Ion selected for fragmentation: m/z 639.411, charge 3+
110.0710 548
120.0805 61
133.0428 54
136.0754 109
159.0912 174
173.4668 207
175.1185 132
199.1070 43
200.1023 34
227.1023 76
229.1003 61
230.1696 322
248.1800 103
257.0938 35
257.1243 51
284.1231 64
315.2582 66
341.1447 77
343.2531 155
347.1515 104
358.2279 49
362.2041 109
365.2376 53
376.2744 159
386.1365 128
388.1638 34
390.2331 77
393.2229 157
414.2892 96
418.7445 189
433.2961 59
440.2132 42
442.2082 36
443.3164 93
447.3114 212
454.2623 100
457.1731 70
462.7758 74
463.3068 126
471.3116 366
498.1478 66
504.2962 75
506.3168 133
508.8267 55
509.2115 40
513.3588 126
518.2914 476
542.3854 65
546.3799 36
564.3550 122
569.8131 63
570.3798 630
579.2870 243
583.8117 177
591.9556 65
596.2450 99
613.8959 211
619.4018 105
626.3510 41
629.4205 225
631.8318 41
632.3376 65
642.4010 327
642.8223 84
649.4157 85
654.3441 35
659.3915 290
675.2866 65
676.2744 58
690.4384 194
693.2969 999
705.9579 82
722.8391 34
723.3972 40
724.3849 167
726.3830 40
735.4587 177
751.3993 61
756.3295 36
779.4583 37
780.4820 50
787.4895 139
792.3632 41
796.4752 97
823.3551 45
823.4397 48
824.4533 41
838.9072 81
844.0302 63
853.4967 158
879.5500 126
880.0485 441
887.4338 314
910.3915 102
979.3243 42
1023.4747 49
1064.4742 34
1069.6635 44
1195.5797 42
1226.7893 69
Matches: {"[+229.1629]-LYLAPIK[+229.1629]PDAK[+229.1629]": "high, 99%"}
Molecular formula: C83[13C]12H157N16[15N]3O21
Backbone bonds with an ion: 9 of 10
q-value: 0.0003
From protein: Methyltransferase-like protein (CTHT_0016830, G0S2D3)
Protein positions: 76-86
Taxon: Chaetomium thermophilum
Neutral mass: 1915.211 Da
Peak labels: 136.0754 imm(Y) | 230.1696 whole tag | 315.2582 a1+ | 343.2531 b1+ | 376.2744 y1+ | 447.3114 y2+ | 506.3168 b2+ | 508.8267 y5++ | 613.8959 y7++ | 619.4018 b3+ | 629.4205 b7++ | 649.4157 y8++ | 659.3915 y4+ | 690.4384 b4+ | 705.9579 y9++ | 735.4587 b9++ | 787.4895 b5+ | 1226.7893 y7+

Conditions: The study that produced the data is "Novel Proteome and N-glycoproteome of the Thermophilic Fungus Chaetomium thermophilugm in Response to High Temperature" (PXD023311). Biological source: Thermochaetoides thermophila. Experimental condition: strain: CGMCC 3.17990; material: mycelium; medium: CCM medium; time: 3 days growth; temperature: 30, 50 and 55 °C mixed in one TMT set; fraction: 8. The proteins underwent trypsin digestion. Acquired on Q Exactive Plus with HCD.